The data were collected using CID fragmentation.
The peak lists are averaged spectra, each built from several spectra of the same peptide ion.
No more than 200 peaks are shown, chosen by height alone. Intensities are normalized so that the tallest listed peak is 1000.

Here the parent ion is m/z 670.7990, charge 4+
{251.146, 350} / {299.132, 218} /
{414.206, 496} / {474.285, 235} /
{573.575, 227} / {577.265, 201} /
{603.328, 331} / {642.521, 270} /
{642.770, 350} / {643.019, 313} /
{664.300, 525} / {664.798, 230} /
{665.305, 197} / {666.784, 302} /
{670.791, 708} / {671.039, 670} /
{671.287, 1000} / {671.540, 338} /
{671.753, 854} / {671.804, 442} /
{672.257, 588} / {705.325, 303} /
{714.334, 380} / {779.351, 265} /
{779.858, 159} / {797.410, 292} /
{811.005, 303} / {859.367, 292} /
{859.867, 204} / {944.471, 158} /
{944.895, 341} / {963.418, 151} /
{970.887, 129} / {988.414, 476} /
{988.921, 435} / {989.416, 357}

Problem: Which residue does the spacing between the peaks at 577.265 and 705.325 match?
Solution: The gap equals 128.060 and corresponds to glutamine (Q), which has a residue mass of 128.059.

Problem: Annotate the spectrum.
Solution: 474.285 [y4], 603.328 [y5], 797.410 [y7], 944.471 [y8], 664.300 [y11++], 779.351 [y13++], 859.367 [y14++], 944.895 [y16++], 988.414 [y17++], 642.521 [y21++++], 251.146 [b2], 414.206 [b3], 577.265 [b4], 705.325 [b5], 963.418 [b8], 970.887 [b16++], 670.791 [prec++++], 642.770 [y21++++ iso1], 643.019 [y21++++ iso2], 664.798 [y11++ iso1], 665.305 [y11++ iso2], 671.039 [prec++++ iso1], 671.287 [prec++++ iso2], 671.540 [prec++++ iso3], 779.858 [y13++ iso1], 859.867 [y14++ iso1], 988.921 [y17++ iso1], 989.416 [y17++ iso2]

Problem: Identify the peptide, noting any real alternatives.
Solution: LHYYQSGNC[Carbamidomethyl]MVHDMFGHEVVEK
Assignment confidence: 99%